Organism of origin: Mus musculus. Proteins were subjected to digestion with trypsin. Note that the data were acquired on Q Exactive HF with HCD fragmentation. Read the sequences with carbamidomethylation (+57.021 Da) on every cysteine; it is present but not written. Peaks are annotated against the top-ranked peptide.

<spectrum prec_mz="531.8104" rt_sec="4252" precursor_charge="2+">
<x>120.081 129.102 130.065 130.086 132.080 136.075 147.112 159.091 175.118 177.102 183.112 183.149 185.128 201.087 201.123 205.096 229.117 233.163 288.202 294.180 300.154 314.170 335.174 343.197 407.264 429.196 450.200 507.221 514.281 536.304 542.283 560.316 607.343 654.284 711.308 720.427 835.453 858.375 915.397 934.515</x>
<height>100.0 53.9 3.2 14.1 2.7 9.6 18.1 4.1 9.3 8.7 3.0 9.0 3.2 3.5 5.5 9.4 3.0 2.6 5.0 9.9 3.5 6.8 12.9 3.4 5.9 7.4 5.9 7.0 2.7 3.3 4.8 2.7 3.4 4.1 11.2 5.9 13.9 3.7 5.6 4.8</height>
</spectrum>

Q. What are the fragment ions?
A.
147.112	y1 +K
294.180	y2 +F
407.264	y3 +L
536.304	y4 +E
607.343	y5 +A
720.427	y6 +L
835.453	y7 +N(+0.98)
934.515	y8 +V
343.197	b3 +KVN(+0.98)
129.102	y1-H2O
130.086	y1-NH3
185.128	int. LA
201.087	int. AE
201.123	int. N(+0.98)L-CO
229.117	int. N(+0.98)L
300.154	int. N(+0.98)LA
314.170	int. LAE
429.196	int. N(+0.98)LAE
120.081	F immonium

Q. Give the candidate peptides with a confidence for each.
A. KVN(+0.98)LAELFK (0.99)

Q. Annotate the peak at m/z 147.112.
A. At m/z 147.112 the ion is y1, which denotes the last residue (K), charge 1+.

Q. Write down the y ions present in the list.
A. y1, y2, y3, y4, y5, y6, y7 and y8.

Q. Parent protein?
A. Peroxiredoxin-5, mitochondrial (Prdx5, P99029), residues 71 to 79.